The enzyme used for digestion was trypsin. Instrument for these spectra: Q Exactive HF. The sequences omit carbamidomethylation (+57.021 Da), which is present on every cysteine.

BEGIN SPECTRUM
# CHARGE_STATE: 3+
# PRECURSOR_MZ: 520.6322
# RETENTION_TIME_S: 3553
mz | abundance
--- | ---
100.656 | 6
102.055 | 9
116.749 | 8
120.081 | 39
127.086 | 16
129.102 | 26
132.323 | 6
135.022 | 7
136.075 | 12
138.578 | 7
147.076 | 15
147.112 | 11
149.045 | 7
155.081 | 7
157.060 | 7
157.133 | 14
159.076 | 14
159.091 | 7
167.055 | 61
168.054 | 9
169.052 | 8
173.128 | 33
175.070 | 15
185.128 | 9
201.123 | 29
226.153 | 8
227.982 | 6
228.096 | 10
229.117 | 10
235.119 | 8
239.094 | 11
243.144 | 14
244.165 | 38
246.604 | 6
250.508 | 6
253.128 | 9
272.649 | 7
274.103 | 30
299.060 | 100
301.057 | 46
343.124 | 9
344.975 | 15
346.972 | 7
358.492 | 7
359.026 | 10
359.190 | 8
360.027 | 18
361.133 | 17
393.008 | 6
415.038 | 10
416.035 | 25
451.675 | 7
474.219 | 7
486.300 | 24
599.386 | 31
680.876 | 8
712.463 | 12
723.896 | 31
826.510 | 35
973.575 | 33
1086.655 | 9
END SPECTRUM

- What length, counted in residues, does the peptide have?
  14 residues long.

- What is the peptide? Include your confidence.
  {"ISSADLFNLINKPK": 0.99}

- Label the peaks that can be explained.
  120.081 Imm-F, 244.165 y2, 826.510 y7, 973.575 y8, 173.128 a2, 599.386 y5, 723.896 y13++, 274.103 SAD internal, 201.123 b2, 129.102 y1-H2O, 486.300 y4, 361.133 SSAD internal, 712.463 y6, 147.112 y1, 1086.655 y9, 359.190 b4, 226.153 y2-H2O, 474.219 b5

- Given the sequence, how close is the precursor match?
  The calculated m/z is 520.6312, so the error is +1.8 ppm.